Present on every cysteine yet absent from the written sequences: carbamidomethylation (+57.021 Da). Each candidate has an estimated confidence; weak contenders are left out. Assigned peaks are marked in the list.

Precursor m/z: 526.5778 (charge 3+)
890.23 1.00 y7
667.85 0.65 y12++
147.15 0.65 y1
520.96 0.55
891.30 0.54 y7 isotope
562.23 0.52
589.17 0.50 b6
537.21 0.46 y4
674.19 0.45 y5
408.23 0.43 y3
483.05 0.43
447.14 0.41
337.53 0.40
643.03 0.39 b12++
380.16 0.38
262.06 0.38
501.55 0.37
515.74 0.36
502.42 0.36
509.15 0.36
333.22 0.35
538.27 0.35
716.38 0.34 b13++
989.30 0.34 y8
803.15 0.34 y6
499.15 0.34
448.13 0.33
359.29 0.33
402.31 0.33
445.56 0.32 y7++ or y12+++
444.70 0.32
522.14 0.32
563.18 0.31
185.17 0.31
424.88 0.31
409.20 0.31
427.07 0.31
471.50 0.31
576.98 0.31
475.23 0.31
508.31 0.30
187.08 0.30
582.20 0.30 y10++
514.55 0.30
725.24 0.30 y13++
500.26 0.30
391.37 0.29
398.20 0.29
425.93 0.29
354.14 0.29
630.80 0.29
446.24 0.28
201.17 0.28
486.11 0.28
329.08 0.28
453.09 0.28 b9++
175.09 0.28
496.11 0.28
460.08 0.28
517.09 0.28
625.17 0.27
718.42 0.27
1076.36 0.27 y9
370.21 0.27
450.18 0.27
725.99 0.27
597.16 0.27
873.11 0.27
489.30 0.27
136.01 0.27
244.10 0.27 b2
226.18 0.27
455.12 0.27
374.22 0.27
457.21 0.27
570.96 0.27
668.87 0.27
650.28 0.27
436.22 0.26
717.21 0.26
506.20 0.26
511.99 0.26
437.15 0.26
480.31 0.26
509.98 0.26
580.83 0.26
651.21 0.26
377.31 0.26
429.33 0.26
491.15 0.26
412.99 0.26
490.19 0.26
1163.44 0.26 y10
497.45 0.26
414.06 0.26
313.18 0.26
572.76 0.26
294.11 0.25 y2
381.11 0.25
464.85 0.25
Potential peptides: {"KN(+0.98)GNSSVSEHENFK": "near certain, 99%"}
Chemical formula: C65H100N20O26
Precursor error: -0.1 ppm
Order not shown by the fragments: G3-N4

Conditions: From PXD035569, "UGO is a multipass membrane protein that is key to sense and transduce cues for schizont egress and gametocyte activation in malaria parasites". The analysed material came from Plasmodium berghei anka. Conditions of this sample: strain: ANKA; material: purified gametocytes; extract: co-immunoprecipitation, on-bead trypsin digest. The mass spectrometer used for acquisition was Orbitrap Fusion Lumos. MS2 resolution: low (0.5 m/z tolerance).